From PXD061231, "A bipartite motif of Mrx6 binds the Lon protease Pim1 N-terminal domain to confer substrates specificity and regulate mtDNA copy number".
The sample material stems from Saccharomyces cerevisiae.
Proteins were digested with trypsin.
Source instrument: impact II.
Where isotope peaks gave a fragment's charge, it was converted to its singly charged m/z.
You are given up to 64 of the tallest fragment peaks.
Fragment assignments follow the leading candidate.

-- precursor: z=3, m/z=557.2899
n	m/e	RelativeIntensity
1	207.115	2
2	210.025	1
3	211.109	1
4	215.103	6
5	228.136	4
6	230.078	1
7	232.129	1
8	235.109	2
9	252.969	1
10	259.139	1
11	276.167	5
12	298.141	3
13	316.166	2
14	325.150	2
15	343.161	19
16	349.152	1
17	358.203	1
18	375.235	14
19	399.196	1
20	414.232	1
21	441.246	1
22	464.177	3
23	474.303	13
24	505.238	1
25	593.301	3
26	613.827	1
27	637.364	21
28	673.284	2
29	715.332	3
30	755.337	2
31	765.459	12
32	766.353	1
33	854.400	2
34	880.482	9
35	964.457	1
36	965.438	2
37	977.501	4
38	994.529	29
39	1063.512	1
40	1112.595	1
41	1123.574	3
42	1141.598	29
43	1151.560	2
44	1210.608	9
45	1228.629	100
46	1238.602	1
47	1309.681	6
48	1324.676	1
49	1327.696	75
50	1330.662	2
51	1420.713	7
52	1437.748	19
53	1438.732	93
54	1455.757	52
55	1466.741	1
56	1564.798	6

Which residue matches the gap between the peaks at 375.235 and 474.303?
Delta = 99.068; match: valine (V) (residue mass 99.068).

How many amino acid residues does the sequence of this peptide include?
It contains 14 residues.

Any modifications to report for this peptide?
No reportable modification.

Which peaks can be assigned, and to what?
y(10) 1228.629; y(12)-NH3 1438.732; y(11) 1327.696; y(12) 1455.757; y(9) 1141.598; y(8) 994.529; y(5) 637.364; y(12)-H2O 1437.748; b(3) 343.161; y(3) 375.235; y(4) 474.303; y(6) 765.459; y(10)-H2O 1210.608; y(7) 880.482; b(2) 215.103; y(11)-H2O 1309.681; y(2) 276.167; VQ internal 228.136; y(8)-NH3 977.501; SFND internal 464.177; b(3)-H2O 325.150; SF internal 235.109; FNDK internal 505.238; SFN internal 349.152; VQVS internal 414.232; ND internal 230.078; y(2)-NH3 259.139

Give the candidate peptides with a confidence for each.
DVQVSFNDKYVVTR
Reliability: very high

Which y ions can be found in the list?
y2, y3, y4, y5, y6, y7, y8, y9, y10, y11 and y12.

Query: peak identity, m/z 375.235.
m/z 375.235 is y(3): the last 3 residues (VTR), charge 1+.